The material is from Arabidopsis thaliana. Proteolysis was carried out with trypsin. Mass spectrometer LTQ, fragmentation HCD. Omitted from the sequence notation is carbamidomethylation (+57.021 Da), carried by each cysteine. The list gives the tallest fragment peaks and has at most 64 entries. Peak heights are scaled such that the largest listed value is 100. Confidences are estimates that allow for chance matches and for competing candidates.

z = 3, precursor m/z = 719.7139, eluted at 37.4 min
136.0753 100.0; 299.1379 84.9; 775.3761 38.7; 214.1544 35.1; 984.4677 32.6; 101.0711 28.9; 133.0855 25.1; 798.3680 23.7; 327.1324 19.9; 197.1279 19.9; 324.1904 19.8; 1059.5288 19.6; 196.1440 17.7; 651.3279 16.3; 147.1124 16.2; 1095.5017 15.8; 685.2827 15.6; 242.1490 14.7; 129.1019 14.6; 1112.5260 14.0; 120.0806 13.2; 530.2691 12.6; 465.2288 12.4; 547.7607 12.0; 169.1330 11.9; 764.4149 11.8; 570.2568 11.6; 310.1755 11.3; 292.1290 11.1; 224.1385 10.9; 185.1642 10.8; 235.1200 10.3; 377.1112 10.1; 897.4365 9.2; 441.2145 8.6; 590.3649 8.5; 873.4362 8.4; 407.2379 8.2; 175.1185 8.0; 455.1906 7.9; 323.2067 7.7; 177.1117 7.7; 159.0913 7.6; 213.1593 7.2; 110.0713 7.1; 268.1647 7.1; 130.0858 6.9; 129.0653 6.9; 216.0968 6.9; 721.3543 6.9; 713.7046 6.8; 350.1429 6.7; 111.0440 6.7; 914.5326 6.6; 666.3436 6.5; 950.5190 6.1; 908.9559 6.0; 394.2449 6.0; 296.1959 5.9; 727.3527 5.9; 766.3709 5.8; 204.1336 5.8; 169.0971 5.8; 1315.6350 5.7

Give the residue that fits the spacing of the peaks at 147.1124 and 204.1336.
Delta = 57.0212; match: glycine (G) (residue mass 57.0215).

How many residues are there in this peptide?
It has 21 residues.

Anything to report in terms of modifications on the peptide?
Nope.

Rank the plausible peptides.
QIVAPVPHDSYSVLSVSSSGK (99%)

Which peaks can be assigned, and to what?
[(101.0711, "a1"), (110.0713, "imm(H)"), (129.1019, "y1-H2O"), (130.0858, "y1-NH3"), (136.0753, "imm(Y)"), (147.1124, "y1"), (169.0971, "internal AP"), (169.1330, "internal PV-CO"), (185.1642, "internal IV-CO"), (197.1279, "internal PV"), (204.1336, "y2"), (213.1593, "internal IV"), (214.1544, "a2"), (224.1385, "b2-H2O"), (235.1200, "internal PH"), (242.1490, "b2"), (268.1647, "internal VAP"), (323.2067, "b3-H2O"), (324.1904, "b3-NH3"), (350.1429, "internal PHD"), (394.2449, "b4-H2O"), (465.2288, "y5"), (590.3649, "b6-H2O"), (651.3279, "y7"), (713.7046, "parent-H2O(3+)"), (764.4149, "y8"), (766.3709, "y15-H2O(2+)"), (775.3761, "y15(2+)"), (873.4362, "y17(2+)"), (908.9559, "y18(2+)"), (950.5190, "y10"), (1315.6350, "y13")]
Probably co-isolated: YYQSVIDEMYK [z=2] - y2 310.1755, b2 327.1324, y3 441.2145, b3 455.1906, y4 570.2568, y5 685.2827, y6 798.3680, y7 897.4365, y8 984.4677, y9 1112.5260